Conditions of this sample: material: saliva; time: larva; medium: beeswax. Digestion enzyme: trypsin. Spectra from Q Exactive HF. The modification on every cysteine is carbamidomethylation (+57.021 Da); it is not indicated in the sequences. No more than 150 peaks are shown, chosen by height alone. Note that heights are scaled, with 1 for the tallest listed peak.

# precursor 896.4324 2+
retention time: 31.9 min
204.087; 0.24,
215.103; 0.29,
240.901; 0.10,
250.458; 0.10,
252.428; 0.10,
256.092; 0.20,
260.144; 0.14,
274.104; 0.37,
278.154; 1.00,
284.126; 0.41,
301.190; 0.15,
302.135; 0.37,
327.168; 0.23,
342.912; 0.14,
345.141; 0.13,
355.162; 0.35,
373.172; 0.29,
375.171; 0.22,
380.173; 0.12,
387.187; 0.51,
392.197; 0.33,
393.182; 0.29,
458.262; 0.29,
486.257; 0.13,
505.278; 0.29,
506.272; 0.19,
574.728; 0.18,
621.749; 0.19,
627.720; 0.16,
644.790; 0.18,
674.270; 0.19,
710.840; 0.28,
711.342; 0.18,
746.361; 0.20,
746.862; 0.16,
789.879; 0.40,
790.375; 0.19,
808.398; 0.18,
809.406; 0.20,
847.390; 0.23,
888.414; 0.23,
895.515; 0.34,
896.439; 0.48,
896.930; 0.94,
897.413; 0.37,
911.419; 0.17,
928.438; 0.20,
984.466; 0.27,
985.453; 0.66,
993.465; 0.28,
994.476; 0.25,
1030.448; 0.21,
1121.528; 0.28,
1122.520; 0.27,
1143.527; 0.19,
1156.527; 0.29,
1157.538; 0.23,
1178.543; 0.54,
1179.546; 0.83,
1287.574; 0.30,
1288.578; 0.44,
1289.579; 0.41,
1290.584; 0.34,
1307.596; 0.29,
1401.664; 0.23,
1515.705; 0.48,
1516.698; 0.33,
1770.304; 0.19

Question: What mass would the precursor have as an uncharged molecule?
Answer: 1790.850 Da, where the mass equals 2 times (m/z − 1.00728).

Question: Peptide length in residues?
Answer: 16 residues in total.

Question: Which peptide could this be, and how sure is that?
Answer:
* VDSALQGHGQYMLNMK | confident

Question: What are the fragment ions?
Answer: 215.103 b2, 256.092 internal DSA-18, 260.144 y2-18, 274.104 internal DSA, 278.154 y2, 284.126 b3-18, 302.135 b3, 355.162 b4-18, 373.172 b4, 375.171 y3-17, 387.187 internal DSAL, 392.197 y3, 458.262 a5, 486.257 b5, 505.278 y4, 808.398 b8, 984.466 y8, 1121.528 y9, 1178.543 y10, 1287.574 b12, 1288.578 b12 iso1, 1289.579 b12 iso2, 1290.584 b12 iso3

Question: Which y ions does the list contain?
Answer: y2, y3, y4, y8, y9 and y10.

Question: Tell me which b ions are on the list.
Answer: b2, b3, b4, b5, b8 and b12.

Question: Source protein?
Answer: Acidic juvenile hormone-suppressible protein 1 (LOC113516266, A0ABM3N002), residues 591 to 606; number of other genes with the same peptide: 1.

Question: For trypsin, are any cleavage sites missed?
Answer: No.